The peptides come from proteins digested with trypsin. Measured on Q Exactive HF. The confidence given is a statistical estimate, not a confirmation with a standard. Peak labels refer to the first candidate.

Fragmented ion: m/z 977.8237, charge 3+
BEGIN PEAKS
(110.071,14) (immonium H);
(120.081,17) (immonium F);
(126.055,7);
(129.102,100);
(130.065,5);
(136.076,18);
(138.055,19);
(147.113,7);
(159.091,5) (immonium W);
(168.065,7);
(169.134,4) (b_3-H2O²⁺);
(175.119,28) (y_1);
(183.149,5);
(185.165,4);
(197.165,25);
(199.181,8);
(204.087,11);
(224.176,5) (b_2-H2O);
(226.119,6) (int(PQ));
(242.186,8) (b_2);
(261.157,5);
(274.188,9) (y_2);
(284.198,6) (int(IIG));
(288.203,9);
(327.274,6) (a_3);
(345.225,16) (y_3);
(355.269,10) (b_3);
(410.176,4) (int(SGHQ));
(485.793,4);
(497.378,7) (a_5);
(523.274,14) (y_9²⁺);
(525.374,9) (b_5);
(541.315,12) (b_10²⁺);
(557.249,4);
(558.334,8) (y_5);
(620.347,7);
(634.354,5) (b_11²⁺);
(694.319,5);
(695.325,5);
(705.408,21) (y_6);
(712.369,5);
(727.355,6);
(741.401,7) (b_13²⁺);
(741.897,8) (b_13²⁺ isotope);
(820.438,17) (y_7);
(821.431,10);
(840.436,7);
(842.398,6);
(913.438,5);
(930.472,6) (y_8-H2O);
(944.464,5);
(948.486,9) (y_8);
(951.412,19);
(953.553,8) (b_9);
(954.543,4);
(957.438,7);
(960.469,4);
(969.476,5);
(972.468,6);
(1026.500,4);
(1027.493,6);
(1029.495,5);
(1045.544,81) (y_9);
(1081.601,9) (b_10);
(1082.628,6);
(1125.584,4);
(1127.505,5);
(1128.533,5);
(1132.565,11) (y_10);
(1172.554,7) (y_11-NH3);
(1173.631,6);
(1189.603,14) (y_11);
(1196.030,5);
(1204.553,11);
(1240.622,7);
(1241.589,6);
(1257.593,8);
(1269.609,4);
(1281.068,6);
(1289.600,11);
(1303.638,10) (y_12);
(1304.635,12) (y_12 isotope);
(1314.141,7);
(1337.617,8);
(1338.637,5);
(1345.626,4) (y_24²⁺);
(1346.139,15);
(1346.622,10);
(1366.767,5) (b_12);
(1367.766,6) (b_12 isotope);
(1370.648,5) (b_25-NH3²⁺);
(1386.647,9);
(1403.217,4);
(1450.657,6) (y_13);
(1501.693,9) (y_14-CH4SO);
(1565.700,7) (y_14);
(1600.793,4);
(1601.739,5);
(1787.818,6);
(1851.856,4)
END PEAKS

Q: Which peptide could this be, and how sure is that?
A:
* KIIGIFSGHQWVDM[Oxidation]NGSPQDFNVAVR [0.99]

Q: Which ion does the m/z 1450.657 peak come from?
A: m/z 1450.657 corresponds to y_13, i.e. the last 13 residues (MNGSPQDFNVAVR), charge 1+.